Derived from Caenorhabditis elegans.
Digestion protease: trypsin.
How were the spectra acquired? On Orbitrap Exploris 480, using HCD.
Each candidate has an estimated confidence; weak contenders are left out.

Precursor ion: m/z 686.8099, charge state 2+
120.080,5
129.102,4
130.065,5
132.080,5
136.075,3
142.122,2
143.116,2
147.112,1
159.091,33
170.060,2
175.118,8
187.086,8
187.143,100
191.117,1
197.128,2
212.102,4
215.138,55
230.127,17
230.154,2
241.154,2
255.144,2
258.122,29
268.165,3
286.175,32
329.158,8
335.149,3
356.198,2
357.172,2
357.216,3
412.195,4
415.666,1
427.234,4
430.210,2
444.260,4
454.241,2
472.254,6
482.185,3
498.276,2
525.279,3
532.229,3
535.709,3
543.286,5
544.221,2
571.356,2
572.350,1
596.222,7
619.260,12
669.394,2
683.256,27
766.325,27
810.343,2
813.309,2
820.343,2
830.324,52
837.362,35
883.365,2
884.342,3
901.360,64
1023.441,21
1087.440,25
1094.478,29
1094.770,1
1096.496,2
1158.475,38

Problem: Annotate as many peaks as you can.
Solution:
a2+: 187.143
y7+: 901.360
b2+: 215.138
y6+: 830.324
y9+: 1158.475
y7-CH4SO+: 837.362
imm(W): 159.091
b3+: 286.175
int(AW): 258.122
y9-CH4SO+: 1094.478
y5+: 683.256
y6-CH4SO+: 766.325
y8+: 1087.440
y8-CH4SO+: 1023.441
int(AW-CO): 230.127
y5-CH4SO+: 619.260
int(AWA): 329.158
y1+: 175.118
y4+: 596.222
b4+: 472.254
b5+: 543.286
imm(F): 120.080
a4+: 444.260
y2+: 335.149
b3-H2O+: 268.165
y8-NH3++: 535.709
y4-CH4SO+: 532.229
y7-NH3+: 884.342
y3+: 482.185
b5-H2O+: 525.279
y8++: 544.221
b2-H2O+: 197.128
b4-H2O+: 454.241
y6++: 415.666

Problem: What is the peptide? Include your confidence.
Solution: TIAWAFSNM(ox)C(cam)R (almost certain)

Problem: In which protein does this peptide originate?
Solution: Importin subunit alpha-2 (ima-2, P91276), residues 238 to 248.

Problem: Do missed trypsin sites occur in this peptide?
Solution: It has none.